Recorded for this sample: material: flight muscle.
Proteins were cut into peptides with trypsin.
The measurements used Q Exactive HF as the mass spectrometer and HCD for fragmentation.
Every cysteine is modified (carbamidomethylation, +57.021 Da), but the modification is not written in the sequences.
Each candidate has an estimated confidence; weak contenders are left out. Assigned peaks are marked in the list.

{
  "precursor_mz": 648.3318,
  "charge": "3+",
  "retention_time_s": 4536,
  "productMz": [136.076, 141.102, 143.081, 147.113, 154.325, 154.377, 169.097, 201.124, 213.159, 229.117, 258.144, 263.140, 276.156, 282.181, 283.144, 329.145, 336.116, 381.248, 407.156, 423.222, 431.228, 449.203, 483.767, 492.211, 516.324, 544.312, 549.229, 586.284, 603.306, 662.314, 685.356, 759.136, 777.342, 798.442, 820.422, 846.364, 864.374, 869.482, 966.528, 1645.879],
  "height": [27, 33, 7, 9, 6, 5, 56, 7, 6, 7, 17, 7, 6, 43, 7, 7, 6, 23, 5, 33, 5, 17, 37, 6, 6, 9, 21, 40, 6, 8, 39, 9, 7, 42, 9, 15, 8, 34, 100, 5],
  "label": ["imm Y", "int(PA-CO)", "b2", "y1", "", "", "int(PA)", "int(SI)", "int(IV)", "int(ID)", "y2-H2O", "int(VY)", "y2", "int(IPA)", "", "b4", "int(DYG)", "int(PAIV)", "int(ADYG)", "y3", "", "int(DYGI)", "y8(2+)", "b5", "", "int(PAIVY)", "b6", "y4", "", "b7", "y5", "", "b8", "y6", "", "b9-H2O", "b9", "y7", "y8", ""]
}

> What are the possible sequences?
AAADYGIDSIPAIVYFEK - 0.99

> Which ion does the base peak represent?
The ion y8 gives the peak at m/z 966.528; it corresponds to the last 8 residues (PAIVYFEK), charge 1+.

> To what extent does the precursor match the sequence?
m/z calculated: 648.3314. Resulting error: +0.6 ppm.

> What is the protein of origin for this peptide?
Hulk, isoform F (hlk, E1JGY6), residues 337 to 354.

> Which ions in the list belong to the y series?
y1, y2, y3, y4, y5, y6, y7 and y8.